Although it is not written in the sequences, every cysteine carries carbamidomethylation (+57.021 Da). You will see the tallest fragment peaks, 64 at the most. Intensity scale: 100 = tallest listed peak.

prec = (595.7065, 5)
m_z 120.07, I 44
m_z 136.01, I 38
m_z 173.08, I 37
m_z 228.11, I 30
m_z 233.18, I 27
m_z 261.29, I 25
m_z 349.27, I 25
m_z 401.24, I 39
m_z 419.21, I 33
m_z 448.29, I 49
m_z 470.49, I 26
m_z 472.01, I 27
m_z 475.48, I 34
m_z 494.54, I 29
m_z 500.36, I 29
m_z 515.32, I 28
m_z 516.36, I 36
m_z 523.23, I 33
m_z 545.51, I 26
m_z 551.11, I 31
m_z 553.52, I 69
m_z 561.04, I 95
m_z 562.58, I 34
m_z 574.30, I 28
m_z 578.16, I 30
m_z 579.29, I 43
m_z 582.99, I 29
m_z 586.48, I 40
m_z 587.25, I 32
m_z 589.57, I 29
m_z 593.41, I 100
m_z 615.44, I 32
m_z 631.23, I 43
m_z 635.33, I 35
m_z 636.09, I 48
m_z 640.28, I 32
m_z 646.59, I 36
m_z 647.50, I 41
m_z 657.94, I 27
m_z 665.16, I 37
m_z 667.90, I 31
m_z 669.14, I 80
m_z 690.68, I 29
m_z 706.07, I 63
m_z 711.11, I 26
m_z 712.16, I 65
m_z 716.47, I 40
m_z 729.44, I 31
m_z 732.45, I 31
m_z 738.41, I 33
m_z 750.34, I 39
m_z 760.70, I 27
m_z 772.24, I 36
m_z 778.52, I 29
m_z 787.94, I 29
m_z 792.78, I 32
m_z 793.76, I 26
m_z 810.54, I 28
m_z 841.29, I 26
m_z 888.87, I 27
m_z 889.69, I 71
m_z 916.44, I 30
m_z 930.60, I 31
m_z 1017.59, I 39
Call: M[Oxidation]ASLPVNLELNPHHQM[Oxidation]ITSLYHLQR (prob. 99%)
Modified residues: oxidation on M1 and oxidation on M16
Source protein: Heat shock protein 75, putative (TGME49_292920, A0A125YFW3)
Position in protein: 729-753
Taxon: Toxoplasma gondii
Order not shown by the fragments: M1-L4, L8-L10, P12-H13, H14-I17, S19-L20, H22-R25
Fragment assignments:
- 553.52: y4
- 716.47: y5
- 916.44: y7
- 1017.59: y8
- 772.24: y12(2+)
- 515.32: y12(3+)
- 888.87: y14(2+)
- 631.23: y15(3+)
- 419.21: b4
- 516.36: b5
- 615.44: b6
- 729.44: b7
- 120.07: a1
- 136.01: imm(Y)

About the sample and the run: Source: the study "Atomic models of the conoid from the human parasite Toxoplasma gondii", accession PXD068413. This one is from Toxoplasma gondii. Digestion was done with trypsin. The experiment used Orbitrap Eclipse as its mass spectrometer. Expect fragment mass errors of up to 0.5 m/z.